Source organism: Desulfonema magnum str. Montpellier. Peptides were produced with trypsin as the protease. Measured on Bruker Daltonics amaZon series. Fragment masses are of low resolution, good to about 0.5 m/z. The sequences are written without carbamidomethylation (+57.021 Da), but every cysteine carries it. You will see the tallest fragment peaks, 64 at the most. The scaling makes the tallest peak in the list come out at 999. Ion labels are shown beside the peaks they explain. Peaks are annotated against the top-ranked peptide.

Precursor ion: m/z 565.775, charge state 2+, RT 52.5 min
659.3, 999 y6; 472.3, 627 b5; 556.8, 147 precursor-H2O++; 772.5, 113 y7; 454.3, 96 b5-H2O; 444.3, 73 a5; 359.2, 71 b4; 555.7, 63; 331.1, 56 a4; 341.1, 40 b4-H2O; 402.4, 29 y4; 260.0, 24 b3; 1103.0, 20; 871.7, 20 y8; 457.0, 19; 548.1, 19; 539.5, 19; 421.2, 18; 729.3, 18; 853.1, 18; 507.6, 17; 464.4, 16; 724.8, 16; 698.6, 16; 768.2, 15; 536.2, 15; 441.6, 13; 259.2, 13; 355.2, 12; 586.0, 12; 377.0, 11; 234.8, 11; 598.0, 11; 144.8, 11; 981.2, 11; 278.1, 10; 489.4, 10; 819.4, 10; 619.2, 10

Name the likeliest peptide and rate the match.
SGDVIPCPTGK (confident, 99%)

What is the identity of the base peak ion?
Ion: y6. m/z: 659.3. Corresponds to the last 6 residues (PCPTGK), charge 1+.